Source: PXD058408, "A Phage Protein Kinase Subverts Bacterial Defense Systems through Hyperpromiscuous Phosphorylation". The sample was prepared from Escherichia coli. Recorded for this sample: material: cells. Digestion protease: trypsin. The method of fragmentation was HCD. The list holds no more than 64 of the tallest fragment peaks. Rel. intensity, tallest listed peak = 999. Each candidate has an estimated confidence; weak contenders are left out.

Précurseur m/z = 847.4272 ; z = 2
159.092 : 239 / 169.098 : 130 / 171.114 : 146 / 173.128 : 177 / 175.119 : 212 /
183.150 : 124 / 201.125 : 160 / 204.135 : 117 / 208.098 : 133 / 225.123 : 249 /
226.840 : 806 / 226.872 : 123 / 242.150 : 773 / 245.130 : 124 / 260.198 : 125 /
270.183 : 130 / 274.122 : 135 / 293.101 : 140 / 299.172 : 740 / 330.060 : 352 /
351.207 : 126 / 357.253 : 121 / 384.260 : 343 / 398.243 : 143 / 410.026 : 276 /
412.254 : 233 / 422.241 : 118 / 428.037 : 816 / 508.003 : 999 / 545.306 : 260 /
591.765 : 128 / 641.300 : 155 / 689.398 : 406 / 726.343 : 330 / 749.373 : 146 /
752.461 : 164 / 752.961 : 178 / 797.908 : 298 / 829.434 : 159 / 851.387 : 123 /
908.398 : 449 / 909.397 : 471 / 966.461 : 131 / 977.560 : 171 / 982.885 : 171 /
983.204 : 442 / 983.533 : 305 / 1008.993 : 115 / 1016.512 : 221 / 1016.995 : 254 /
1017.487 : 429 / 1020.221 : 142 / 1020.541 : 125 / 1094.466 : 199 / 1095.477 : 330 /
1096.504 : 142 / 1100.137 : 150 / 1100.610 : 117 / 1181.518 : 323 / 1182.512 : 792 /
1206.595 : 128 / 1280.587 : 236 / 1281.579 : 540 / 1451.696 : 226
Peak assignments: y2 = 204.135; b2 = 274.122
ID: IC[Carbamidomethyl]IVALYLEQDDGGK
Confidence in the match: 0.60